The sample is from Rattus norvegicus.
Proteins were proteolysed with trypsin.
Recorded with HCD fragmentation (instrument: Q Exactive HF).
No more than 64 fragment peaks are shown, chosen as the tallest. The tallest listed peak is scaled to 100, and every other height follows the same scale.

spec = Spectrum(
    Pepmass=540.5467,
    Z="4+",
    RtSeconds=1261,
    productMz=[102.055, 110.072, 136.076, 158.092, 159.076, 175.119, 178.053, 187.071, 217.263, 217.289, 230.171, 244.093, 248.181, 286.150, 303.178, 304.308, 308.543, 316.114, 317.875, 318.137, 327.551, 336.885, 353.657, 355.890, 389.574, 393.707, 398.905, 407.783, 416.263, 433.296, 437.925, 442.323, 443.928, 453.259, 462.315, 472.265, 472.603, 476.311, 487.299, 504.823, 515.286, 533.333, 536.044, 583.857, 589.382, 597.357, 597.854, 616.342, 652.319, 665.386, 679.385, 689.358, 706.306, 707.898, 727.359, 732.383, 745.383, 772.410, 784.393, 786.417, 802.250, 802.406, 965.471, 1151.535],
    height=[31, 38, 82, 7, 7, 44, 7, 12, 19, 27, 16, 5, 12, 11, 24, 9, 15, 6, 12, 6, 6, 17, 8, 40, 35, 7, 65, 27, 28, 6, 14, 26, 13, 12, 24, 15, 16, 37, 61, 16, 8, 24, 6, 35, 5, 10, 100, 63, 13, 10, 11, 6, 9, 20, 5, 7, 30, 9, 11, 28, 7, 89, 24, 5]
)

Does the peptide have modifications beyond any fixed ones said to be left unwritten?
Yes, the peptide bears a TMT 6/10/11-plex tag on the N-terminus and a TMT 6/10/11-plex tag on K1.

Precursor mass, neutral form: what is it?
2158.158 Da; that is (m/z − 1.00728) times 4.

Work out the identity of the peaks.
597.854  b8^2
802.406  y7
136.076  imm(Y)
398.905  b8^3
616.342  y5
487.299  y4
175.119  y1
355.890  b7^3
110.072  imm(H)
476.311  b5^2
102.055  imm(E)
745.383  y6
416.263  y3
407.783  b4^2
303.178  y2
965.471  y8
533.333  b7^2
707.898  b10^2
336.885  b6^3
472.603  b10^3 iso1
230.171  cleaved tag
504.823  b6^2
472.265  b10^3
317.875  b5^3
187.071  internal GE
453.259  b9^3
679.385  b9^2
784.393  y7-H2O
286.150  y2-NH3
515.286  b11^3
158.092  y1-NH3
159.076  internal GE-CO
316.114  internal GEE
536.044  precursor-H2O^4
1151.535  y10
244.093  internal GGE

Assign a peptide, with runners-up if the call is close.
[TMT6plex]-K[TMT6plex]IGGHGGEYGEEALQR (very high)

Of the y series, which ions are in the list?
y1, y2, y3, y4, y5, y6, y7, y8 and y10.

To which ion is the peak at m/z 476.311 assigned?
The signal at m/z 476.311 corresponds to b5^2, namely the first 5 residues (KIGGH), charge 2+.

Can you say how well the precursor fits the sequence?
The deviation from the calculated m/z of 540.5457 is +1.9 ppm.

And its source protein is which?
Hemoglobin subunit alpha-1/2 (Hba1, P01946), residues 17 to 32 (not unique: other genes encoding it, 4).